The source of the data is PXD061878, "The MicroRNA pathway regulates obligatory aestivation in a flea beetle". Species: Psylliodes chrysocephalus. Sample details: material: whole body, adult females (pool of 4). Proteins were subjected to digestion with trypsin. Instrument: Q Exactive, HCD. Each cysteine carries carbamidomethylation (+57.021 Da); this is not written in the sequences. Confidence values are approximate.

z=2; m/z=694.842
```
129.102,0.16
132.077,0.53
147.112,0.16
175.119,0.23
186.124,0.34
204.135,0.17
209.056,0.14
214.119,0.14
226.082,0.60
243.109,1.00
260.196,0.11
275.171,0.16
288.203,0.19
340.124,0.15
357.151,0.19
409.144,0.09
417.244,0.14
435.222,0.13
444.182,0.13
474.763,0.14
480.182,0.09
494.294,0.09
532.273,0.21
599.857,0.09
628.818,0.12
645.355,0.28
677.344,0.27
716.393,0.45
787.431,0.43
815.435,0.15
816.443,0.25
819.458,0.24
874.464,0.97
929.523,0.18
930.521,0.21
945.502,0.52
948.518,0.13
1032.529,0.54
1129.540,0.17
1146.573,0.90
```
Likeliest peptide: NQNSASAALDELR, 0.99
PTMs: none
Calculated monoisotopic mass: 1387.6692 Da
Cleavages seen: 11 of 12
From protein: Lamin (PSYICH_LOCUS3194, A0A9P0CK42)
Location: 281-293
Residues whose order the peaks leave open: N1-Q2
Annotation: 175.12 -> y(1), 226.08 -> b(2)-NH3, 243.11 -> b(2), 288.20 -> y(2), 340.12 -> b(3)-NH3, 357.15 -> b(3), 417.24 -> y(3), 444.18 -> b(4), 532.27 -> y(4), 628.82 -> y(12)-H2O^2, 645.36 -> y(5), 716.39 -> y(6), 787.43 -> y(7), 874.46 -> y(8), 945.50 -> y(9), 1032.53 -> y(10), 1129.54 -> y(11)-NH3, 1146.57 -> y(11)